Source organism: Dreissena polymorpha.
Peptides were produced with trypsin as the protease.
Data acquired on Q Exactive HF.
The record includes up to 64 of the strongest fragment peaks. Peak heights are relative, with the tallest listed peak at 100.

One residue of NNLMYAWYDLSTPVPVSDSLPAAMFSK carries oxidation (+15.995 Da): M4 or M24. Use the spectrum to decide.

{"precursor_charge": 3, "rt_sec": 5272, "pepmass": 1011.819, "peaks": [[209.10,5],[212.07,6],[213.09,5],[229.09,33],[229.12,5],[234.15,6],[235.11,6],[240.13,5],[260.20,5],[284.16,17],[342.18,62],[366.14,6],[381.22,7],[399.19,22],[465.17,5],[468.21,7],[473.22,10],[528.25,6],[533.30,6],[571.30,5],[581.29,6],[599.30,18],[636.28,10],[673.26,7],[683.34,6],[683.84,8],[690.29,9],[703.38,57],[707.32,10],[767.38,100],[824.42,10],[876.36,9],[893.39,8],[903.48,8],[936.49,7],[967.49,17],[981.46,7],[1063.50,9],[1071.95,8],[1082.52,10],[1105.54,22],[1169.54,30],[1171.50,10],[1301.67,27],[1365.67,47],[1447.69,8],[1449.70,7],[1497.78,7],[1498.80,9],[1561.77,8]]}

The position is M24, as in NNLMYAWYDLSTPVPVSDSLPAAM[Oxidation]FSK. ion(s): y7 at 767.38, y11 at 1169.54 and y13 at 1365.67 | fits: M24 | does not fit: M4.

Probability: 0.99
Fragment annotation: b2-NH3 (212.07) | b2 (229.09) | int. DL (229.12) | y2 (234.15) | int. YA (235.11) | int. PAA (240.13) | int. PVS (284.16) | b3 (342.18) | y3 (381.22) | int. PVSD (399.19) | int. WYD (465.17) | b4 (473.22) | y4 (528.25) | y5 (599.30) | b5 (636.28) | y13^2 (683.34) | y13^2 13C (683.84) | b6-NH3 (690.29) | y7-CH4SO (703.38) | b6 (707.32) | y7 (767.38) | b7-NH3 (876.36) | b7 (893.39) | y9 (967.49) | y10 (1082.52) | y11 (1169.54) | b9 (1171.50) | y13-CH4SO (1301.67) | y13 (1365.67) | y14-NH3 (1447.69) | y15 (1561.77)